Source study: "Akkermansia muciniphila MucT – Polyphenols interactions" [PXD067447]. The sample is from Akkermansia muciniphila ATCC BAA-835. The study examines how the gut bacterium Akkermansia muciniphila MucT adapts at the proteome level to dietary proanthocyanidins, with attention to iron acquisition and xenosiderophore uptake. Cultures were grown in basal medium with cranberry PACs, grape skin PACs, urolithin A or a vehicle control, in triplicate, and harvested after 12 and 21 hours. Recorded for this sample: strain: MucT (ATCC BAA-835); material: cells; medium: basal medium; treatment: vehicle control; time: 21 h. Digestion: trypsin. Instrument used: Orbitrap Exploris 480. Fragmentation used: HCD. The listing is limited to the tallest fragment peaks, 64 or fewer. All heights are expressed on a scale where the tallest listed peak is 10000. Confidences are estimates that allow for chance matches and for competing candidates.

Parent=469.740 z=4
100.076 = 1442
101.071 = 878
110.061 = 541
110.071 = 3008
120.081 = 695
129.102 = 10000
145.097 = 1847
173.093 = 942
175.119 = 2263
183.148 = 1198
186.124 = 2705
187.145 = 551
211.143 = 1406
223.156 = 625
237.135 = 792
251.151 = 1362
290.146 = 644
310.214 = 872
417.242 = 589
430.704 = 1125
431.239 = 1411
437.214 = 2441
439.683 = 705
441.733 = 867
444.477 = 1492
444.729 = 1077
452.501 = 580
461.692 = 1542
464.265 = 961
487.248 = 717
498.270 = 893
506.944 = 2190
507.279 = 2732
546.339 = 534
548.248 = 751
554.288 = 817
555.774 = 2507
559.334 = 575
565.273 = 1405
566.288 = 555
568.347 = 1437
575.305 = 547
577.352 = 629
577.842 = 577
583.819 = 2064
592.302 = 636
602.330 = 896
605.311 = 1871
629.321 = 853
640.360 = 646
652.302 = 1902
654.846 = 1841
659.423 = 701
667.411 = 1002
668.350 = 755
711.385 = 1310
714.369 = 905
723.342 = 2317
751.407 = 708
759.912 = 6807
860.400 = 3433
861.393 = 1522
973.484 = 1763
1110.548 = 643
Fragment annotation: y1 +R (175.119) | y4 +GAQ (431.239) | y5 +K (559.334) | y8++ +GEH (441.733) | y9++ +L (498.270) | y11++ +DF (629.321) | y15+++ (592.302) | y15++++ (444.477) | b12++ (723.342) | imm(Q) (101.071) | imm(H) (110.071) | imm(F) (120.081) | y15++++ 13C (444.729)
Putative peptide: TPEYKDFLGEHKGAQR, probability 90%
Modified residues: none | Monoisotopic mass: 1874.9275 Da | Intensity explained: 18% | Cleavages seen: 7 of 15 | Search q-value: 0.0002 | Protein's organism: Akkermansia muciniphila | Neutral mass: 1874.931 Da | Order taken from the database: P2-K5, D6-F7, G9-H11, G13-Q15
Apparently also in the isolation window: ATGKPLVVHLHASQFDR (4+, m/z 469.76): b2 (173.093) | y2 (290.146) | y3 (437.214) | y4 (565.273) | b6 (568.347) | y5 (652.302) | b7 (667.411) | y7 (860.400) | y8 (973.484) | y9 (1110.548)